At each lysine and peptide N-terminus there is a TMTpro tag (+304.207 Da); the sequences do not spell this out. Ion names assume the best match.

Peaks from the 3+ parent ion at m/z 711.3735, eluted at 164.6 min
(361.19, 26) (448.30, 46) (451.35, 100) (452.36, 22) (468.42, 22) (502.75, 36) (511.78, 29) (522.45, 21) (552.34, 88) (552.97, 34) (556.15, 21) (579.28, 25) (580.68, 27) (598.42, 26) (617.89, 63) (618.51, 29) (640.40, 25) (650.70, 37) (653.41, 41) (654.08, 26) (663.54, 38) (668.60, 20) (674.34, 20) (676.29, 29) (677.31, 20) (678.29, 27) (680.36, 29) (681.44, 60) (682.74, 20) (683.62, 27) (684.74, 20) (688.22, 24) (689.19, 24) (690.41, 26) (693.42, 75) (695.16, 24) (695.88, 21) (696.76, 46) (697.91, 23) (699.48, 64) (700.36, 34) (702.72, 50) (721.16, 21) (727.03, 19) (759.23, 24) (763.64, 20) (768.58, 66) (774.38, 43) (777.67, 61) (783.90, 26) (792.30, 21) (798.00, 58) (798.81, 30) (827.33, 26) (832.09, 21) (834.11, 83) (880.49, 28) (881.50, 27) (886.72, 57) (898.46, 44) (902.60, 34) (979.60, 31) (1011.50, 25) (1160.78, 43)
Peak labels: y3 = 361.19, y4 = 448.30, y5 = 579.28, y6 = 680.36, y7 = 827.33, y8 = 898.46, y9 = 1011.50, y10++ = 556.15, b9++ = 617.89, b10++ = 653.41, b11++ = 727.03, b12++ = 777.67, b14++ = 886.72, b16++ = 979.60, b8-H2O++ = 552.34, b12-H2O++ = 768.58, b13-H2O++ = 834.11
Peptide matches:
- FAADIISVLAM(ox)TMSGER [0.90]
Modified residues: oxidation on M11; Elemental formula: C86[13C]7H155N21[15N]2O29S2; Monoisotopic mass: 2131.0978 Da; Precursor error: +0.4 ppm; Matched intensity: 33%; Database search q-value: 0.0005; Protein match: 26S proteasome non-ATPase regulatory subunit 2 (PSMD2, Q13200); Neutral mass: 2131.099 Da

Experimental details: Organism of origin: Homo sapiens. Sample conditions: strain: HEK293T; material: cultured cells; extract: AHA-labelled newly synthesized proteins, streptavidin enrichment. Proteins were proteolysed with trypsin. How were the spectra acquired? On Orbitrap Fusion Lumos, using CID. Fragment m/z values are accurate only to about 0.5.